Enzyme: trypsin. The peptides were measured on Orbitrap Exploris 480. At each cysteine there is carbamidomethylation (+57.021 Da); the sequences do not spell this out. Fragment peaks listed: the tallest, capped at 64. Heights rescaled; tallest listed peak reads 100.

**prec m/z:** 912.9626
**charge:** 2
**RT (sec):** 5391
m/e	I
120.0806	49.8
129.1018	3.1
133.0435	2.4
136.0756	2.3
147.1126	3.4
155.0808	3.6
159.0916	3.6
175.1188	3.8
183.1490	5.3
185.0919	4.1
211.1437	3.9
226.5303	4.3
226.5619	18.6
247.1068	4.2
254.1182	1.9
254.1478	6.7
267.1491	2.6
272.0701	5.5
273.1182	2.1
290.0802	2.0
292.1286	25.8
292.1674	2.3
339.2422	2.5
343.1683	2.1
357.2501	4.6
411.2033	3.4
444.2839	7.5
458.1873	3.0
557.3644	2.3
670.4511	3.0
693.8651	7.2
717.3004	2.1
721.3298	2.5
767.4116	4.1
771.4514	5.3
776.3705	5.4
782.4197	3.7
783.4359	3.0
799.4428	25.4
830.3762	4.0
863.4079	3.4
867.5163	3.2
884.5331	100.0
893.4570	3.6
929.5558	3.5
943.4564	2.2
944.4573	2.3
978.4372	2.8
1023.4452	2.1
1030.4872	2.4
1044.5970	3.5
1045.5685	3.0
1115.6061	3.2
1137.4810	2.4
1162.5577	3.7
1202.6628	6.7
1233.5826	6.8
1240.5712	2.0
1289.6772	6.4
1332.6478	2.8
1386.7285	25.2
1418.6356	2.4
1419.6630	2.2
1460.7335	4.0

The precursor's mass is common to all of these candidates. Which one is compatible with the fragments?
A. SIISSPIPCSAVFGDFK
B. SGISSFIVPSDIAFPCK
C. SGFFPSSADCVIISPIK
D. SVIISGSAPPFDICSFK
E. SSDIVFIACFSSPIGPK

C. How many b and y ions match? 1 for A, 1 for B, 13 for C, 1 for D and 1 for E.

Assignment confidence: confident, 99%
Ion assignments: 120.0806 -> immonium F, 129.1018 -> y1-H2O, 133.0435 -> immonium C(cam), 147.1126 -> y1, 292.1286 -> b3, 357.2501 -> y3, 444.2839 -> y4, 458.1873 -> internal-PSSAD, 557.3644 -> y5, 670.4511 -> y6, 693.8651 -> y13²⁺, 767.4116 -> y14²⁺, 929.5558 -> y8, 1115.6061 -> y10, 1137.4810 -> b11-H2O, 1202.6628 -> y11, 1289.6772 -> y12, 1386.7285 -> y13